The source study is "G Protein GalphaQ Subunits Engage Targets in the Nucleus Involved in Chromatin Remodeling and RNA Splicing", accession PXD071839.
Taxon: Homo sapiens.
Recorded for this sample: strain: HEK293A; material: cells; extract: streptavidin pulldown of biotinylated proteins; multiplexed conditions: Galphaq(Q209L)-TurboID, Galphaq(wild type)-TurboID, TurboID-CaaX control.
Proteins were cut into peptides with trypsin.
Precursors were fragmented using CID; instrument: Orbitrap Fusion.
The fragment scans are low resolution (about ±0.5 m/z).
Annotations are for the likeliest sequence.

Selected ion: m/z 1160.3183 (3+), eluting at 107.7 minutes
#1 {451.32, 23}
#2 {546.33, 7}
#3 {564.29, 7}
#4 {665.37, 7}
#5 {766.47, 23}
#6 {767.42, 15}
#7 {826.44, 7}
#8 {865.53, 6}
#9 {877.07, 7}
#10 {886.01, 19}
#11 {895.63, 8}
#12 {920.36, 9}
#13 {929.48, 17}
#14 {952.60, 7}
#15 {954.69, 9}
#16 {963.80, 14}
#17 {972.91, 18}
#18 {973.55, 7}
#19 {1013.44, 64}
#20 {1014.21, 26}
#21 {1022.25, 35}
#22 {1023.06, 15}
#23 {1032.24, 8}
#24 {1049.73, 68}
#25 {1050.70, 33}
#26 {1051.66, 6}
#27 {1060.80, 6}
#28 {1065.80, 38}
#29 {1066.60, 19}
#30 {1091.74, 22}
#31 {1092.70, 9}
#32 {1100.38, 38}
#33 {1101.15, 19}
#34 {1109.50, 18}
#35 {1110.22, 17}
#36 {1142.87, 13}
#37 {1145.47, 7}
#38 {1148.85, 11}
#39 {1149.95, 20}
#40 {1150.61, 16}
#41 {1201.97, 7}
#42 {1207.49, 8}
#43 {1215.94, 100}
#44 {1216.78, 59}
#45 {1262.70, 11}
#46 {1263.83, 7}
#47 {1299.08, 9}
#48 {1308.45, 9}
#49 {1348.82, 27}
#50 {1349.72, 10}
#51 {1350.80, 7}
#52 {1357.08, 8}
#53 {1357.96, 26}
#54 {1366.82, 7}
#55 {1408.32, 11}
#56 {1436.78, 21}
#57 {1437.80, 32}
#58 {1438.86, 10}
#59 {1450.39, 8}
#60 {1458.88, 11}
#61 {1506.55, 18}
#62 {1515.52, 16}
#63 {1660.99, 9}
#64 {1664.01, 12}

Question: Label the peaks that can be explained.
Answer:
mz,ion
451.32,y1+ +K[+304.2071]
564.29,y2+ +I
665.37,y3+ +T
766.47,y4+ +T
865.53,y5+ +V
952.60,y6+ +S
1049.73,y7+ +P
1262.70,y9+ +VN
1436.78,y11+ +SS
1013.44,y17++
895.63,b3+ +[+304.2071]-GK[+304.2071]T
1091.74,b5+ +PV
1366.82,b7+ +FQ
929.48,b12++
972.91,b13++ +S
1022.25,b14++ +V
1065.80,b15++ +S
1109.50,b16++ +S
1215.94,b18++ +VN
1357.08,b21++ +PSV
1100.38,b16-H2O++
1050.70,y7+ 13C
1092.70,b5+ 13C
1263.83,y9+ 13C

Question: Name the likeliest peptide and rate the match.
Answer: [+304.2071]-GK[+304.2071]TPVFQSSQTSSVSSVNPSVTTIK[+304.2071]
Confidence in the match: confident
Other possibilities: none found

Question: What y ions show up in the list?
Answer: y1, y2, y3, y4, y5, y6, y7, y9, y11 and y17.

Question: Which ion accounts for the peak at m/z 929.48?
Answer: You are looking at b12++ at m/z 929.48, which corresponds to the first 12 residues (GKTPVFQSSQTS), charge 2+.

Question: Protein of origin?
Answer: Golgin subfamily A member 5 (GOLGA5, Q8TBA6), residues 145 to 169.